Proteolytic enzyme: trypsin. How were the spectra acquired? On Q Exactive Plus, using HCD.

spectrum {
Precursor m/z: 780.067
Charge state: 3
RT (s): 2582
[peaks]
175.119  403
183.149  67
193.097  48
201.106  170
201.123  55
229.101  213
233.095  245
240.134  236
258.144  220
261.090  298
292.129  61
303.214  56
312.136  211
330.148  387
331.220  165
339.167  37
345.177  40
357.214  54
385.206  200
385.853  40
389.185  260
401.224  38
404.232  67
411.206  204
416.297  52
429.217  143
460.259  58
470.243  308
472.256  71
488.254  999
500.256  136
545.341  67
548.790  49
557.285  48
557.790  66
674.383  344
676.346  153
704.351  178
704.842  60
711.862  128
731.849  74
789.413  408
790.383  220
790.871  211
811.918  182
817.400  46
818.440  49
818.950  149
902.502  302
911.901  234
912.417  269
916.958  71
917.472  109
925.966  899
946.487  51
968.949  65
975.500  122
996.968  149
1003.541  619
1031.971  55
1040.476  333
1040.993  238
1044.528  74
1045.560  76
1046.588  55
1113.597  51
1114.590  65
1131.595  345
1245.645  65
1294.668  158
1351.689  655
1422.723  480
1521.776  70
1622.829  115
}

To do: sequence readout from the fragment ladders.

The precursor at m/z 780.067, charge 3+, has a neutral mass of 2337.179 Da.

From a start of water plus a proton (19.018), the y ions read from the C-terminal end:
y1 175.119: +156.101 = R
y2 303.214: +128.095 = K
y3 416.297: +113.083 = L/I
y4 545.341: +129.044 = E
y5 674.383: +129.042 = E
y6 789.413: +115.030 = D
y7 902.502: +113.089 = L/I
y8 1003.541: +101.039 = T
y9 1131.595: +128.054 = Q
y10 1294.668: +163.073 = Y
y11 1351.689: +57.021 = G
y12 1422.723: +71.034 = A
y13 1521.776: +99.053 = V
y14 1622.829: +101.053 = T
Between the last y ion and the whole peptide (MH+): 715.36 = an unresolved gap

b fragments, read from the N-terminus, starting with one proton (1.007):
b2 261.090: +260.083 = a gap that fits E + M (order open)
b3 389.185: +128.095 = K
b4 488.254: +99.069 = V
b? 817.400: +329.146 = an unresolved gap
b? 1044.528: +227.128 = a gap that fits A + R, or L/I + N, or Q + V (order open)

From b 488.254, y 1622.829 and the neutral mass: 228.11 = a gap that fits D + L/I, or E + V, or M + P (order open)

Sequence with mass gaps: [gap 260.083]KV[gap 228.11]TVAGYQTLDEELKR. I and L are not distinguished.

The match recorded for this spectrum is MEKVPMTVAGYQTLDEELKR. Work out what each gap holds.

ME accounts for the 260.083 gap (calc. 260.083).
PM accounts for the 228.11 gap (calc. 228.093).
The peptide's calculated mass is 2337.171 Da.

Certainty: 0.99
What each peak is: 175.119 y1+ | 201.106 PM-CO internal | 201.123 TV internal | 229.101 PM internal | 233.095 a2+ | 240.134 EK-H2O internal | 258.144 EK internal | 261.090 b2+ | 292.129 YQ internal | 303.214 y2+ | 312.136 PMT-H2O internal | 330.148 PMT internal | 357.214 EKV internal | 389.185 b3+ | 416.297 y3+ | 429.217 VPMT internal | 460.259 a4+ | 470.243 b4-H2O+ | 488.254 b4+ | 500.256 PMTVA internal | 545.341 y4+ | 557.790 y9-NH3++ | 674.383 y5+ | 676.346 y11++ | 711.862 y12++ | 789.413 y6+ | 811.918 y14++ | 817.400 b7+ | 902.502 y7+ | 916.958 y16-H2O++ | 917.472 y16-NH3++ | 925.966 y16++ | 975.500 y17++ | 1003.541 y8+ | 1044.528 b10+ | 1113.597 y9-H2O+ | 1114.590 y9-NH3+ | 1131.595 y9+ | 1294.668 y10+ | 1351.689 y11+ | 1422.723 y12+ | 1521.776 y13+ | 1622.829 y14+